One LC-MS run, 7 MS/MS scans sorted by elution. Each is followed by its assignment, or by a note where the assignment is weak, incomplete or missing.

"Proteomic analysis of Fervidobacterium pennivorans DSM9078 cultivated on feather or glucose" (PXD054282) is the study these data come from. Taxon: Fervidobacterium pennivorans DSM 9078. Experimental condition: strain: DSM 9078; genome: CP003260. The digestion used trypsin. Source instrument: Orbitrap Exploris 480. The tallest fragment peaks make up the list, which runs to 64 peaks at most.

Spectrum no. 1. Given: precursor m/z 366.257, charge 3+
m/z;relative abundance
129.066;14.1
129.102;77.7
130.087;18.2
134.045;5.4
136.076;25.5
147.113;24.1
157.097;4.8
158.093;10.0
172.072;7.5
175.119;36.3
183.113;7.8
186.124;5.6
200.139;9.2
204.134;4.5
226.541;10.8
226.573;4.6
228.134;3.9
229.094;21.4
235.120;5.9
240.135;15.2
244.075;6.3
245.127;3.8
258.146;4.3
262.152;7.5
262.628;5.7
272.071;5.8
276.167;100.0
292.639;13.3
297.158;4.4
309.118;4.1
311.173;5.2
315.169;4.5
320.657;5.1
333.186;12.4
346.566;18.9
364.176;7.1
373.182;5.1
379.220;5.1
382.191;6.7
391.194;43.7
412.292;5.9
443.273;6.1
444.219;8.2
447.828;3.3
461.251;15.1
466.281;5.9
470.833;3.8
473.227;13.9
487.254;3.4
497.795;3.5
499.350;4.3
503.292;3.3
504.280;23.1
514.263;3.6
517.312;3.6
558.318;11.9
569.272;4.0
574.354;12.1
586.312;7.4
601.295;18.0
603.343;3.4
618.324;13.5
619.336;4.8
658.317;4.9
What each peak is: nothing assigned
Interpretation: unidentified

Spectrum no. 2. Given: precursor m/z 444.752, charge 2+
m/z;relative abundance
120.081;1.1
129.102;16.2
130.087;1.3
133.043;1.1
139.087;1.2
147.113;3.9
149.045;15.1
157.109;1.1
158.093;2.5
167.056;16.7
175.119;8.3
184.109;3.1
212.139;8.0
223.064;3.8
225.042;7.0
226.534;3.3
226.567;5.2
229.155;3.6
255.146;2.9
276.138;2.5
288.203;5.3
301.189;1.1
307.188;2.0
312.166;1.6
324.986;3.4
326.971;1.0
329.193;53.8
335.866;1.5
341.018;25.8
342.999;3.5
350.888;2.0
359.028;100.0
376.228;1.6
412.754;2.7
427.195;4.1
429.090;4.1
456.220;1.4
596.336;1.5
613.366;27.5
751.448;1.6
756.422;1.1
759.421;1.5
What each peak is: y1-H2O at 157.109, y1-NH3 at 158.093, y1 at 175.119, b2-CH4SO at 212.139, b2 at 276.138, y2 at 288.203, y5++ at 307.188, precursor-CH4SO++ at 412.754, y5-NH3 at 596.336, y5 at 613.366
Interpretation: M[+15.9949]KPVEIR
Probability: 30%

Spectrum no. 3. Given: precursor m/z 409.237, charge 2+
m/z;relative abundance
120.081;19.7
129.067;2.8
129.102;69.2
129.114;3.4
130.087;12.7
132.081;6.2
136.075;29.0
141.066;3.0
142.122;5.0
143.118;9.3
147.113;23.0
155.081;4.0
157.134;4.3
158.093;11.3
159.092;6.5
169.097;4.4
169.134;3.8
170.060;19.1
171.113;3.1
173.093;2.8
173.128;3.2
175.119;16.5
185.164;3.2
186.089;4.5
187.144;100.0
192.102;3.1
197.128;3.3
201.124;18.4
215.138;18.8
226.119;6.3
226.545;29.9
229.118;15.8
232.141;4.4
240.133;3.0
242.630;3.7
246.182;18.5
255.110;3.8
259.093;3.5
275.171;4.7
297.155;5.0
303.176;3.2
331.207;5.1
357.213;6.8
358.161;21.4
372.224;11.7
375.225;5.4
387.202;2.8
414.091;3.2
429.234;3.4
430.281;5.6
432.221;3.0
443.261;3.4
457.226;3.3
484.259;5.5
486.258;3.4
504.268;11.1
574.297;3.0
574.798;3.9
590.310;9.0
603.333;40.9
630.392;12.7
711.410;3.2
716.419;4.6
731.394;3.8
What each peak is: y1-H2O at 129.102, y1-NH3 at 130.087, y1 at 147.113, a2 at 187.144, b2-H2O at 197.128, b2 at 215.138, y2 at 246.182, y3-H2O at 357.213, int VEE at 358.161, y3 at 375.225, int VEEV at 457.226, y4-H2O at 486.258, y4 at 504.268, y5 at 603.333
Interpretation: LTVEEVK
Probability: 85%
PTMs: none
Intensity explained: 49%
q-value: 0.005
Taxon: Fervidobacterium pennivorans

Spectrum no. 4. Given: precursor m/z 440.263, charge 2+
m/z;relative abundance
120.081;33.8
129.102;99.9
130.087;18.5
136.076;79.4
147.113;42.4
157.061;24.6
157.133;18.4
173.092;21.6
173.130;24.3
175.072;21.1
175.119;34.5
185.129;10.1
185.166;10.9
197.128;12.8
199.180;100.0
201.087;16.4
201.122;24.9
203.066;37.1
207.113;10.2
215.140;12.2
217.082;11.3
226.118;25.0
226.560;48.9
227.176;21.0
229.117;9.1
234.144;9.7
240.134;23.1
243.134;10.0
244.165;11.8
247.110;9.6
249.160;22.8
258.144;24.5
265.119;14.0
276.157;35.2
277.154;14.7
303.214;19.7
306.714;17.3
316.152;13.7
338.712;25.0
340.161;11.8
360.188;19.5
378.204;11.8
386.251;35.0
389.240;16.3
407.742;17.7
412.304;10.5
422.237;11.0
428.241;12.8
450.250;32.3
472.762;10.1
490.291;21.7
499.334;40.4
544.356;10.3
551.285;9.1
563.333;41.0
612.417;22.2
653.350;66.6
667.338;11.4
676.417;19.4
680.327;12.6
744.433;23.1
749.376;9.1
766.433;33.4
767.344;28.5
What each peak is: nothing assigned
Interpretation: unidentified

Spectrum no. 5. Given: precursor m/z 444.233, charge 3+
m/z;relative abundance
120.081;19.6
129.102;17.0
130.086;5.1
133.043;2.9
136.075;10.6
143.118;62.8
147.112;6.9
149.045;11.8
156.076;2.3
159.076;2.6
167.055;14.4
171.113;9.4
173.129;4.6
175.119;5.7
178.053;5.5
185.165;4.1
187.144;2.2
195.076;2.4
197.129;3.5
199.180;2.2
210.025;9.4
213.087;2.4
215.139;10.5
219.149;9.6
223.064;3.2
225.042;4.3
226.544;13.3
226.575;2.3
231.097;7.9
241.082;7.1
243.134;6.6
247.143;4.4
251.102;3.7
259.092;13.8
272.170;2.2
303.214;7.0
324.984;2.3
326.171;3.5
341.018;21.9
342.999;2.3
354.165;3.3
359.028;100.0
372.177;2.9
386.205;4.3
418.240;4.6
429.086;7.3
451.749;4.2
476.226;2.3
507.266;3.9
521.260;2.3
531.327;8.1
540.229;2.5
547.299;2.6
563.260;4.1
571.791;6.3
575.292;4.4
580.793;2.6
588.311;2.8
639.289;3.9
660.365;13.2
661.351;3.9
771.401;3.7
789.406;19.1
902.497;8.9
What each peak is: y1-H2O at 129.102, y1-NH3 at 130.086, y1 at 147.112, y2 at 303.214, y7++ at 451.749, y8-H2O++ at 507.266, b4-H2O at 540.229, y7 at 902.497
Interpretation: [+42.0106]-EKEEDIELRK
Probability: 15%
Alternative assignments: EK[+42.0106]EEDIELRK (10%)
Same sequence; the site is what is uncertain.

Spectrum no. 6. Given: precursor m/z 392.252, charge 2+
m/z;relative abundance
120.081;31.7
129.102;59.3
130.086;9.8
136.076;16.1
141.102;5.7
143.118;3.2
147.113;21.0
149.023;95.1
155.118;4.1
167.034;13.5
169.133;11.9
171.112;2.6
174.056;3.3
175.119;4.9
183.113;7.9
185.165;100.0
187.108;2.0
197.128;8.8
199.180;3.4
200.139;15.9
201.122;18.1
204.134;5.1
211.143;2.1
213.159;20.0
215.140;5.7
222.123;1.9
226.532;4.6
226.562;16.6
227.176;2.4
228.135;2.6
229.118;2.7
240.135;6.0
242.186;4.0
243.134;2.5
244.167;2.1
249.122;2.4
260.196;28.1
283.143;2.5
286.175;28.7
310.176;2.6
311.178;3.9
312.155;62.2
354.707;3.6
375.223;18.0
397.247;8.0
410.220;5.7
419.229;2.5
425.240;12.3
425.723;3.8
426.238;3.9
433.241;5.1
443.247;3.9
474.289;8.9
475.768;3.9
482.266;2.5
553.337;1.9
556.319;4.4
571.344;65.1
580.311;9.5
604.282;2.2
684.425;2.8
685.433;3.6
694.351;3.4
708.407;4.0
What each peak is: y1-H2O at 129.102, y1-NH3 at 130.086, y1 at 147.113, a2 at 185.165, b2 at 213.159, y2-H2O at 242.186, y2 at 260.196, y5++ at 286.175, int PVD at 312.155, y3 at 375.223, int LPVD at 425.240, y4 at 474.289, y5-H2O at 553.337, y5 at 571.344, y6 at 684.425
Interpretation: VLPVDLK
Probability: 98%
PTMs: none
Intensity explained: 54%
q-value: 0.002
Taxon: Fervidobacterium pennivorans

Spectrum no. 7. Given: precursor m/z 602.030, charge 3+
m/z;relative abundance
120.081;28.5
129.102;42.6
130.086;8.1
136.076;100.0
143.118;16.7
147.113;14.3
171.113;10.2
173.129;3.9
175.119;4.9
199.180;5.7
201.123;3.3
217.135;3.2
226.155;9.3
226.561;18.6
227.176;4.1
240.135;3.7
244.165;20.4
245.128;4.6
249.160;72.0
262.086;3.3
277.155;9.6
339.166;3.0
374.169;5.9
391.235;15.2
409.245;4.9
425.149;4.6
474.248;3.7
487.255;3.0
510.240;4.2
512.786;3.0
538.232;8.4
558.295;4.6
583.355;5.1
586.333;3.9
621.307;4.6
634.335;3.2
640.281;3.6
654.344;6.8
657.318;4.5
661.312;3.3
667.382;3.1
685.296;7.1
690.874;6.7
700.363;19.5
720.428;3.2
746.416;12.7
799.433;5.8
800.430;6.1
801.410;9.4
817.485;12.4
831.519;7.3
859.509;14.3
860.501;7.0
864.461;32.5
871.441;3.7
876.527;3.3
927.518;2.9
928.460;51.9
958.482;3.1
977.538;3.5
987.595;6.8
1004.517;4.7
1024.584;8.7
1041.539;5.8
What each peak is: immonium F at 120.081, y1-H2O at 129.102, y1-NH3 at 130.086, immonium Y at 136.076, y1 at 147.113, int PFE at 374.169, y7++ at 409.245, int PFEI at 487.255, int PFEIA at 558.295, b5 at 583.355, y6 at 720.428, b6 at 746.416, y7 at 817.485, b7 at 859.509, b8 at 987.595
Interpretation: ALREIYLKPFEIAIK
Probability: 90%
PTMs: none
Intensity explained: 37%
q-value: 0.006
Taxon: Fervidobacterium pennivorans
Probably co-isolated: YLGGM[+15.9949]YIFPK [z=2] - y2 at 244.165, b2 at 277.155, y3 at 391.235, b5 at 538.232, y5 at 667.382, y7 at 871.441, y8 at 928.460, y9 at 1041.539